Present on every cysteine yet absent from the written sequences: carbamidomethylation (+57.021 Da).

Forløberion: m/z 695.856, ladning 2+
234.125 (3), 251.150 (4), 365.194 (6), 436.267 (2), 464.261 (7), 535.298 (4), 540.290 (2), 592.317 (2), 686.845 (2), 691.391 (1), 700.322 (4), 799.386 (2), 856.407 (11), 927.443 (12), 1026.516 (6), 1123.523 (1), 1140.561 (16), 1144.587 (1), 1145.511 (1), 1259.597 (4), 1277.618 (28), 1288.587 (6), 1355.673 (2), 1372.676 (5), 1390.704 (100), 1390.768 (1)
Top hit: IHNVAGVCHRDL
Probability: 99%
Alternative assignments: none close
Mods: only the fixed ones
Formula: C58H95N21O17S
Calculated mass: 1389.6936 Da
Explained intensity: 92%
Bonds covered: 10 of 11
Precursor neutral mass: 1389.697 Da
Peaks accounted for:
* 540.290 = y4
* 700.322 = y5
* 799.386 = y6
* 856.407 = y7
* 927.443 = y8
* 1026.516 = y9
* 1140.561 = y10
* 1277.618 = y11
* 251.150 = b2
* 365.194 = b3
* 464.261 = b4
* 535.298 = b5
* 592.317 = b6
* 691.391 = b7
* 1144.587 = b10
* 1259.597 = b11
* 1123.523 = y10-NH3
* 436.267 = a4
* 686.845 = p-H2O^2
* 1390.704 = p

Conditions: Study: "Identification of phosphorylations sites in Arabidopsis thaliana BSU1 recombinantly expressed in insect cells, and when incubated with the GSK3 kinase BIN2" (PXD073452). Source species: Arabidopsis thaliana. The protein sample was treated with chymotrypsin for digestion.